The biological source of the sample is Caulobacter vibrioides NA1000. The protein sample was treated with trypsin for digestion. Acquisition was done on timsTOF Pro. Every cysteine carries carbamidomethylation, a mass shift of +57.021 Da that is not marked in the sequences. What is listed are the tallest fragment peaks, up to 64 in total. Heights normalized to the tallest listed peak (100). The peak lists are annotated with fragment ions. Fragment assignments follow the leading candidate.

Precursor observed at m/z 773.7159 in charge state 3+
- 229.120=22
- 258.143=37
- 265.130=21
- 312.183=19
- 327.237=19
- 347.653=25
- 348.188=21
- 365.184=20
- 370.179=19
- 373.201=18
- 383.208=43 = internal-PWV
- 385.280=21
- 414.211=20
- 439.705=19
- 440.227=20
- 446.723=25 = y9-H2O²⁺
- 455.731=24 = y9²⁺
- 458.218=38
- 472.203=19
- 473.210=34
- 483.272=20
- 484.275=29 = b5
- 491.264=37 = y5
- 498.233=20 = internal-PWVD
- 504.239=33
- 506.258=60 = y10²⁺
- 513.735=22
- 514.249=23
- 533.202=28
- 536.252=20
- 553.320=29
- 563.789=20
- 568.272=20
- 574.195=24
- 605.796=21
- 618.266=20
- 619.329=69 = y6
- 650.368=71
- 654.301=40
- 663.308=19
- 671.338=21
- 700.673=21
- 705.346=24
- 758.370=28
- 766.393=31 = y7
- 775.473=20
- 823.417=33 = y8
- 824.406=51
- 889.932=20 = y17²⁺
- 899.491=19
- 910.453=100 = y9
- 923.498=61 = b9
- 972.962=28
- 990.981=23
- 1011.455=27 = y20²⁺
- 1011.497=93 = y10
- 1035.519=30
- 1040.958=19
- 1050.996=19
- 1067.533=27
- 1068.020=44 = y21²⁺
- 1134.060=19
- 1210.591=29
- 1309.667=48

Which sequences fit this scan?
  AILDAGPWVDGNVTSGFQAAMAK (confidence 0.99)

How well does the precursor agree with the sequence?
m/z calculated: 773.7194. Resulting error: -4.6 ppm.

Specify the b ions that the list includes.
b5 and b9.

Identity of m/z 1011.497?
The peak at m/z 1011.497 is y10: the last 10 residues (TSGFQAAMAK), charge 1+.